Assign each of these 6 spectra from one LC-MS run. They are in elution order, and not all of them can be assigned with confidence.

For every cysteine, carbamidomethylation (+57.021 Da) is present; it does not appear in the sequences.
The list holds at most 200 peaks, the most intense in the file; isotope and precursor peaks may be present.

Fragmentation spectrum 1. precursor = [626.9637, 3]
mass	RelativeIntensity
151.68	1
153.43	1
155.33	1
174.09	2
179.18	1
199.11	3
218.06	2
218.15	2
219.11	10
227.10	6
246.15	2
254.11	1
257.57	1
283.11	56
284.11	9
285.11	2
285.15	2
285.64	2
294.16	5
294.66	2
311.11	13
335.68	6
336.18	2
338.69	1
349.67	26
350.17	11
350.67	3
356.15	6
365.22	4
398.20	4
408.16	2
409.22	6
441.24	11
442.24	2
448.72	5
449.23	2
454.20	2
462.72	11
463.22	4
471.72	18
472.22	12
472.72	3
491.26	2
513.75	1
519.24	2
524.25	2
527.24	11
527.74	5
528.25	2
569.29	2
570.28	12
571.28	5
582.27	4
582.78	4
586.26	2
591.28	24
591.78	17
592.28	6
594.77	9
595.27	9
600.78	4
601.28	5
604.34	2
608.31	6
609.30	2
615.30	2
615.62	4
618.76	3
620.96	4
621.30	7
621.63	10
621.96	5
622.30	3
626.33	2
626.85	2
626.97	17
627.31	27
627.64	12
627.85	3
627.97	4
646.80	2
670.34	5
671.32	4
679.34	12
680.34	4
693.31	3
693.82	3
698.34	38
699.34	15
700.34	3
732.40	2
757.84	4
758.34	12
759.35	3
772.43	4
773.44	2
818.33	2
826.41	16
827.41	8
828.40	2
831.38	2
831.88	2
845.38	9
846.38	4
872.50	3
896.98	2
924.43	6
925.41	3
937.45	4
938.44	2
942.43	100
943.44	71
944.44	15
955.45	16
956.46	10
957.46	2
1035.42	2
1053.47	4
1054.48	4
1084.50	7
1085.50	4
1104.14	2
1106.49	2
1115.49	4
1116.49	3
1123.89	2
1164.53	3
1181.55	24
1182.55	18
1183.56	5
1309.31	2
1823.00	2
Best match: RFHQ(deam)QPEEFANEFAK
Confidence: moderate
Not ruled out: RFHQQ(deam)PEEFANEFAK - very weak
Fragment matches (top candidate):
698.34: b5+
627.31: precursor+++ isotope
349.67: b5++
1181.55: y10+
591.28: y10++
1182.55: y10+ isotope
591.78: y10++ isotope
626.97: precursor+++
826.41: y7+
955.45: y8+
699.34: b5+ isotope
679.34: y6+
627.64: precursor+++ 2nd isotope
570.28: b4+
441.24: b3+
350.17: b5++ isotope
462.72: b7++
527.24: b8++
956.46: y8+ isotope
621.63: precursor-NH3+++ isotope
219.11: int(FA)
827.41: y7+ isotope
1084.50: y9+
621.30: precursor-NH3+++
356.15: int(PEE)
924.43: b7+
227.10: int(PE)
592.28: y10++ 2nd isotope
608.31: y5+
1183.56: y10+ 2nd isotope
621.96: precursor-NH3+++ 2nd isotope
670.34: a5+
527.74: b8++ isotope
571.28: b4+ isotope
601.28: b9++ isotope
627.97: precursor+++ 3rd isotope
1085.50: y9+ isotope
1053.47: b8+
463.22: b7++ isotope
398.20: b6++
757.84: b12++
582.27: y10-H2O++
620.96: precursor-H2O+++
600.78: b9++
365.22: y3+
937.45: y8-H2O+
1054.48: b8+ isotope
680.34: y6+ isotope
700.34: b5+ 2nd isotope
1164.53: y10-NH3+
622.30: precursor-NH3+++ 3rd isotope
693.31: b11++
350.67: b5++ 2nd isotope
693.82: b11++ isotope
199.11: int(PE-CO)
442.24: b3+ isotope
454.20: b7-NH3++
831.38: b13++
831.88: b13++ isotope
285.64: b4++
218.15: y2+
957.46: y8+ 2nd isotope
938.44: y8-NH3+
646.80: y11-NH3++

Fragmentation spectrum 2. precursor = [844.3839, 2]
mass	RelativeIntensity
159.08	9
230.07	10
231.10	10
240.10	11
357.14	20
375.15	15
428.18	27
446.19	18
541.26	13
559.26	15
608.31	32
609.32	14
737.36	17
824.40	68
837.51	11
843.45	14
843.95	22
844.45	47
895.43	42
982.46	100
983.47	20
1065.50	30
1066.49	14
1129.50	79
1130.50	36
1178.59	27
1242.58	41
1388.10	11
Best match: SATDALM(ox)SASQ(deam)GFTQR
Confidence: strong
Fragment matches:
982.46: y9+
1129.50: y10+
824.40: y7+
895.43: y8+
1242.58: y11+
1130.50: y10+ isotope
608.31: y5+
1065.50: y10-CH4SO+
428.18: b5-H2O+
983.47: y9+ isotope
357.14: b4-H2O+
446.19: b5+
737.36: y6+
375.15: b4+
559.26: b6+
609.32: y5+ isotope
1066.49: y10-CH4SO+ isotope
541.26: b6-H2O+
159.08: b2+

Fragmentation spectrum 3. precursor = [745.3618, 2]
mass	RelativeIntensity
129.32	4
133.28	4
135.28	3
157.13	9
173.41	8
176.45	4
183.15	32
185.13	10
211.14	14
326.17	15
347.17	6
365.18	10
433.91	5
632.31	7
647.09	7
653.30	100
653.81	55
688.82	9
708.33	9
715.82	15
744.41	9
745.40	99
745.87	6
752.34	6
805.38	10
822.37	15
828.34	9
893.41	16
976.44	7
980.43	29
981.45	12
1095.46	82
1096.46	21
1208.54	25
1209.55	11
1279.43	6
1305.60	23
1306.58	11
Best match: IAPLDSANDDIW(diox)K
Confidence: strong
Fragment matches:
653.30: y11++
1095.46: y9+
653.81: y11++ isotope
183.15: int(PL-CO)
980.43: y8+
1208.54: y10+
1305.60: y11+
1096.46: y9+ isotope
893.41: y7+
326.17: int(PLD)
822.37: y6+
211.14: int(PL)
1209.55: y10+ isotope
185.13: b2+
365.18: y2+
688.82: y12++
708.33: y5+
157.13: a2+

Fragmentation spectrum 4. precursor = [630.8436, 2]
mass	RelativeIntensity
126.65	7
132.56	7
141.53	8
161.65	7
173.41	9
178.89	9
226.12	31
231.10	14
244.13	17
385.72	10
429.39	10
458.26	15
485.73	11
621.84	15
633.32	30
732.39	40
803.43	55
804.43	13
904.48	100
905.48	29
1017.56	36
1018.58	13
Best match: GSVLTAVQ(deam)EVTR
Confidence: strong
Fragment matches:
904.48: y8+
803.43: y7+
732.39: y6+
1017.56: y9+
226.12: b3-H2O+
633.32: y5+
905.48: y8+ isotope
244.13: b3+
458.26: b5+
621.84: precursor-H2O++
804.43: y7+ isotope

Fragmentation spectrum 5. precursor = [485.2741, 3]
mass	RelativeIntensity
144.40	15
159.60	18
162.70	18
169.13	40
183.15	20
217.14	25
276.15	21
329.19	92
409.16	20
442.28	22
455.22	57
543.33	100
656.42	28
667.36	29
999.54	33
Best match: LMPIEDVLTIPGR
Confidence: strong
Fragment matches:
543.33: y5+
329.19: y3+
455.22: int(PIED)
999.54: y9+
667.36: int(PIEDVL)
656.42: y6+
217.14: a2+
442.28: y4+

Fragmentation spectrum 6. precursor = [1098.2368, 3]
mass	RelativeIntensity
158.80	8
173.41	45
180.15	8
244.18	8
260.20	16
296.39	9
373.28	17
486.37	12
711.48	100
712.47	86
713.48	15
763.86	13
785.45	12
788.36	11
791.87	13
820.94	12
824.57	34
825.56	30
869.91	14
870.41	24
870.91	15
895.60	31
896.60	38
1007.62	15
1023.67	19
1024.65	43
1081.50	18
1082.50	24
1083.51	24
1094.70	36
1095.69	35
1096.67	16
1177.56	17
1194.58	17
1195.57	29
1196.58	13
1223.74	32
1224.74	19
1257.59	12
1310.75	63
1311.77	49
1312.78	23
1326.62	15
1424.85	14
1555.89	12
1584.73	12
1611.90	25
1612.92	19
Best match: AMTTFSSQ(deam)QVLMQAGVGMLSQ(deam)AQALPQLILK
Confidence: very weak
Not ruled out: AMTTFSSQ(deam)QVLMQAGVGMLSQAQ(deam)ALPQLILK - very weak; AMTTFSSQQ(deam)VLMQAGVGMLSQ(deam)AQALPQLILK - very weak; AMTTFSSQQ(deam)VLMQAGVGMLSQAQ(deam)ALPQLILK - very weak
Fragment matches (top candidate):
711.48: y6+
1310.75: y12+
1311.77: y12+ isotope
1094.70: y10+
824.57: y7+
1223.74: y11+
895.60: y8+
1195.57: b11+
1611.90: y15+
1082.50: b10+
1312.78: y12+ 2nd isotope
1224.74: y11+ isotope
1023.67: y9+
1612.92: y15+ isotope
1177.56: b11-H2O+
373.28: y3+
260.20: y2+
1326.62: b12+
1196.58: b11+ isotope
486.37: y4+

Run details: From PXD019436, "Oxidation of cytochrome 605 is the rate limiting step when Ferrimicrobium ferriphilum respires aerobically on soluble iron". organism=Ferrimicrobium acidiphilum DSM 19497. Sample conditions: strain: DSM 19497; material: cells. The peptides result from digestion with trypsin. Mass spectrometer: Orbitrap Fusion. Fragmentation method: HCD.